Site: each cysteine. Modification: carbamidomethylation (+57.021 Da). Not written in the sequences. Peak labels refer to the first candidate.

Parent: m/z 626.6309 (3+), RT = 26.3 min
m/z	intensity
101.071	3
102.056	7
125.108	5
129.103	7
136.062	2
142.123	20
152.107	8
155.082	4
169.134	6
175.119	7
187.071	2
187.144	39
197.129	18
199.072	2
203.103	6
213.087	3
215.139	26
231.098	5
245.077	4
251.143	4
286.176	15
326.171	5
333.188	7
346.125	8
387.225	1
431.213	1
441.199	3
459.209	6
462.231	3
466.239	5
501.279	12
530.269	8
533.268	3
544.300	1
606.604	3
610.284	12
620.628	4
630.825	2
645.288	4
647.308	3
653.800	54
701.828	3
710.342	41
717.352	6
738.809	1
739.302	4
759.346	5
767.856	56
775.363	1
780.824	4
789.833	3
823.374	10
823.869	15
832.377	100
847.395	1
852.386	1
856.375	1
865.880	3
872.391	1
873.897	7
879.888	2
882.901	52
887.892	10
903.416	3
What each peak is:
175.119	y1+
333.188	y3+
462.231	y4+
533.268	y5+
647.308	y6+
775.363	y7+
466.239	y8++
530.269	y9++
610.284	y10++
653.800	y11++
710.342	y12++
767.856	y13++
832.377	y14++
882.901	y15++
215.139	b2+
459.209	b4+
852.386	b15++
645.288	y11-NH3++
701.828	y12-NH3++
759.346	y13-NH3++
823.374	y14-H2O++
823.869	y14-NH3++
873.897	y15-H2O++
197.129	b2-H2O+
326.171	b3-H2O+
441.199	b4-H2O+
187.144	a2+
431.213	a4+
620.628	p-H2O+++
203.103	int TE-CO
213.087	int TE-H2O
231.098	int TE
245.077	int ED
346.125	int TED
101.071	imm Q
102.056	imm E
Suggested sequence: LTEDLSCQRQNAESAR
Conf.: 99%
Mass error: +0.6 ppm
Explained intensity: 80%
From protein: Centromere protein F (CENPF, P49454)
Precursor neutral mass: 1876.871 Da
Residues whose order the peaks leave open: S14-A15

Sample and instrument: Organism of origin: Homo sapiens. Sample conditions: strain: K562; material: nuclear fraction; extract: total protein; method: nanoLC-MS/MS Q Exactive Plus, data-dependent. Peptides were produced with trypsin as the protease. Fragmentation: HCD.